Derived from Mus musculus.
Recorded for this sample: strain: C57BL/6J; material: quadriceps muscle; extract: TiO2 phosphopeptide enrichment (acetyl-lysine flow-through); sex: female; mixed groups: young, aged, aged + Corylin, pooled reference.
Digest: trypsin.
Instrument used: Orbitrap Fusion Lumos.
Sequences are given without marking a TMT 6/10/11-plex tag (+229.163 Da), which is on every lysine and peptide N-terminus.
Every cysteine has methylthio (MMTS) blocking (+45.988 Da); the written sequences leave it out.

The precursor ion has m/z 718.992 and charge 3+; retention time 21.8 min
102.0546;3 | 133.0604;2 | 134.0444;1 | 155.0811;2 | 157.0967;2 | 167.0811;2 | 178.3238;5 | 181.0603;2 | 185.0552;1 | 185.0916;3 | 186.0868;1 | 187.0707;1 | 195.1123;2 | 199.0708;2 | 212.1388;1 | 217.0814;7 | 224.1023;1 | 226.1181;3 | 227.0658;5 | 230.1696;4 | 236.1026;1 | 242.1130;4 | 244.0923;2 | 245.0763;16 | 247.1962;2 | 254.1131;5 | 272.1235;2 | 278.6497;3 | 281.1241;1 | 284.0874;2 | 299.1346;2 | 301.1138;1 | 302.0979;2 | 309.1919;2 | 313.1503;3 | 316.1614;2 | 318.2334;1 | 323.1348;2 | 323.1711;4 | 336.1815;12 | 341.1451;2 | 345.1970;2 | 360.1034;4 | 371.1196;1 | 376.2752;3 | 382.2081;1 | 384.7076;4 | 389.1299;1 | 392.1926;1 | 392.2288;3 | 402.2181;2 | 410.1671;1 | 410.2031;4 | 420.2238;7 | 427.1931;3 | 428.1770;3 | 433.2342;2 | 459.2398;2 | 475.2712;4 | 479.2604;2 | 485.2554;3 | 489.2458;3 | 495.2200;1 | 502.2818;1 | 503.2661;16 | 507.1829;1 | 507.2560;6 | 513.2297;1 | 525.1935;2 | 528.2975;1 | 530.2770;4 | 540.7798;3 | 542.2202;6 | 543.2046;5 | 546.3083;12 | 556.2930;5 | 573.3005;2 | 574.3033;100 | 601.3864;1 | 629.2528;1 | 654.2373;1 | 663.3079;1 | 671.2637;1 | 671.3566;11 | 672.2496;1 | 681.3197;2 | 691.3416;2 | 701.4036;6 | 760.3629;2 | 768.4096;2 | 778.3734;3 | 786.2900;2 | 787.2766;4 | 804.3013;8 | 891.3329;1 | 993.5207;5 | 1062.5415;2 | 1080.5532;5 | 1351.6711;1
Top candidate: DGTAPPPQSPSSPGSGQDED
Reliability: confident, 99%
Competing matches: n/a
PTMs: only the fixed ones
Elemental formula: C85[13C]4H136N23[15N]O38
Theoretical neutral mass: 2153.9552 Da
Share of listed intensity explained: 69%
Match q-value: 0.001
Taxon: Mus musculus
Fragment assignments: 102.05 imm(E), 134.04 y1, 155.08 int PG, 157.10 int SP-CO, 167.08 int SP-H2O, 185.09 int SP, 186.09 int GQ, 195.11 int PP, 224.10 int SPG-H2O, 226.12 int PQ, 230.17 tag ion, 242.11 int SPG, 244.09 int QD, 245.08 y2-H2O, 254.11 int SPS-H2O, 272.12 int SPS, 299.13 int PGSG, 301.11 int GQD, 313.15 int PQS, 323.17 int PPQ, 345.20 b1, 360.10 y3-H2O, 402.22 b2, 410.20 int PPQS, 420.22 int PPPQ, 427.19 int PGSGQ, 475.27 a3, 485.26 b3-H2O, 503.27 b3, 507.26 int PPPQS, 513.23 int PSSPGS, 542.22 int PGSGQD, 546.31 a4, 556.29 b4-H2O, 574.30 b4, 671.36 b5, 768.41 b6, 786.29 y8-H2O, 787.28 y8-NH3, 804.30 y8, 891.33 y9, 993.52 b8, 1062.54 b9-H2O, 1080.55 b9, 1351.67 b12